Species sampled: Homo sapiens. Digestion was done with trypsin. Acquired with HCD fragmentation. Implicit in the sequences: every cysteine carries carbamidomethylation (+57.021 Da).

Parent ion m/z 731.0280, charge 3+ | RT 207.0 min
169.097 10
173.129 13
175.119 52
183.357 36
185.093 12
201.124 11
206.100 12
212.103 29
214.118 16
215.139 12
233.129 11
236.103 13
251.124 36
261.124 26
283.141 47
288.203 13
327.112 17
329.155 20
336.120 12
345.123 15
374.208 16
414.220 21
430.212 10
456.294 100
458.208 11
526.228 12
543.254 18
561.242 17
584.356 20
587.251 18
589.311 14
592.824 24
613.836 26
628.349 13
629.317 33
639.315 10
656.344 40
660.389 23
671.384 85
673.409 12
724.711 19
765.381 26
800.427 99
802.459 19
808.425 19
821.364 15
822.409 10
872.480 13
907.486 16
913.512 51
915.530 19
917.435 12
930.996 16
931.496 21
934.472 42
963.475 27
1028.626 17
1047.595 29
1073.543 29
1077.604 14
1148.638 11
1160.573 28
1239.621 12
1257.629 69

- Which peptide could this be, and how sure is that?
  1) MFPNAPYLPSCLESQPAIR - 99%

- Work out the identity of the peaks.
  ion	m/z
y4	456.294
y7	800.427
y6	671.384
y11	1257.629
y1	175.119
y8	913.512
int. PNA	283.141
int. PNAPYL	656.344
a2	251.124
y11++	629.317
int. PN	212.103
y9	1073.543
y10	1160.573
int. PY	261.124
y5	584.356
int. PSCLE	587.251
int. PNAPY	543.254
int. PSC-H2O	327.112
int. PYL	374.208
int. PSC	345.123
b7	821.364
y2	288.203
int. PS	185.093
y11-H2O	1239.621
int. PY-CO	233.129
int. LPSC	458.208
int. AP	169.097
int. FPNA	430.212

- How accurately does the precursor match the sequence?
  The theoretical m/z is 731.0273, which gives an error of +0.9 ppm.